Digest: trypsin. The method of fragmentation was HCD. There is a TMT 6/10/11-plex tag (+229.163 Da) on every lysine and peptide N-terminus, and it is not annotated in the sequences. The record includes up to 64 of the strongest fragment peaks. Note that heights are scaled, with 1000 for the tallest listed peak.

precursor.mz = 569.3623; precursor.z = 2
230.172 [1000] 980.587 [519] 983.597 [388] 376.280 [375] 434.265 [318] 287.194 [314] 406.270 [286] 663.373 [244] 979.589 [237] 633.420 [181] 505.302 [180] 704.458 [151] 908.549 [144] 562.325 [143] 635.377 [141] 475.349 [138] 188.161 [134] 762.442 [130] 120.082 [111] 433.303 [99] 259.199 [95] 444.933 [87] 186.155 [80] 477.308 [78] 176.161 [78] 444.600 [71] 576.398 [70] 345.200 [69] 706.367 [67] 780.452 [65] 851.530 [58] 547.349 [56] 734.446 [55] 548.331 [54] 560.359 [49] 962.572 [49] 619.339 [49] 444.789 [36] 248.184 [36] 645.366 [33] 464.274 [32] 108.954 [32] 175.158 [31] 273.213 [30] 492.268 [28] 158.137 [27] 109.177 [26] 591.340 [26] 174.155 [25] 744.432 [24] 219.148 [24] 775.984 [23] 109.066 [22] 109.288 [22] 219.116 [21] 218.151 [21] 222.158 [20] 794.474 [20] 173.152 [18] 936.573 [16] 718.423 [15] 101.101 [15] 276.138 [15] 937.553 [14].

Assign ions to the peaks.
230.172 [intact tag], 376.280 [y1], 434.265 [b2], 287.194 [b1], 406.270 [a2], 663.373 [b5], 633.420 [y4], 505.302 [b3], 704.458 [y5], 562.325 [b4], 635.377 [a5], 475.349 [y2], 762.442 [b6], 120.082 [immonium F], 259.199 [a1], 477.308 [a3], 576.398 [y3], 851.530 [y6], 734.446 [a6], 560.359 [prec-H2O 2+], 645.366 [b5-H2O], 744.432 [b6-H2O], 219.116 [int(FA)], 276.138 [int(FAG)]

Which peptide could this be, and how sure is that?
GFAGTVK - almost certain

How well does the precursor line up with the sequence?
Compared with the calculated m/z (569.3552), the error amounts to +12.4 ppm.

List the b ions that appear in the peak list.
b1, b2, b3, b4, b5 and b6.

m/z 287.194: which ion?
The annotation at m/z 287.194 is b1, which stands for the first residue (G), charge 1+.